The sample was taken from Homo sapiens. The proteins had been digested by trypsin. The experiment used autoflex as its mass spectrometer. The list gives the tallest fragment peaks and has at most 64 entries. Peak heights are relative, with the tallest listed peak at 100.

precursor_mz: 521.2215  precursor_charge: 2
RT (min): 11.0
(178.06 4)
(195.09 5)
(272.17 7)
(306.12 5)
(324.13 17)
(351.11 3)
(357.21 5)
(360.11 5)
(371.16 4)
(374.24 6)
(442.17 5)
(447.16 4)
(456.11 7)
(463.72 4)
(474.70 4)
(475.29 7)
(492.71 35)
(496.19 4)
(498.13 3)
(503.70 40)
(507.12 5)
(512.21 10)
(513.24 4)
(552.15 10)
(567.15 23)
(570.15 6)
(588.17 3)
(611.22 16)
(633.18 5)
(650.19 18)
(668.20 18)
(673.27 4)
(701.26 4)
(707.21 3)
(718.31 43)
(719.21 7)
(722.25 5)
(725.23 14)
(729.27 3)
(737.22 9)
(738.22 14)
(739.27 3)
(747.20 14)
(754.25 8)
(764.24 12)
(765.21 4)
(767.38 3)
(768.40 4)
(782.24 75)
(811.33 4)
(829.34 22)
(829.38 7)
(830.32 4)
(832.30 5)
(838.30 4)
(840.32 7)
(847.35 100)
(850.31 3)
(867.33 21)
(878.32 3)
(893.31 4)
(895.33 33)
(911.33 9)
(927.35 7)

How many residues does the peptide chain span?
Number of residues: 8.

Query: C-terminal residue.
That is lysine (K).

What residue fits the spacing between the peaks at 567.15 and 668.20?
It works out to 101.05, which fits threonine (T) (residue mass 101.05).

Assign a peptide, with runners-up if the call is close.
GHEY(+79.97)TNIK
P(correct): 0.99

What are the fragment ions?
y3 374.24, y4 475.29, y5 718.31, y6 847.35, y7++ 492.71, b2 195.09, b3 324.13, b4 567.15, b5 668.20, b6 782.24, b7 895.33, y3-NH3 357.21, y6-H2O 829.34, y6-NH3 830.32, b3-H2O 306.12, b5-H2O 650.19, b6-H2O 764.24, b6-NH3 765.21, a6 754.25, a7 867.33, prec-H2O++ 512.21

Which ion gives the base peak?
Ion: y6. m/z: 847.35. Corresponds to the last 6 residues (EYTNIK), charge 1+.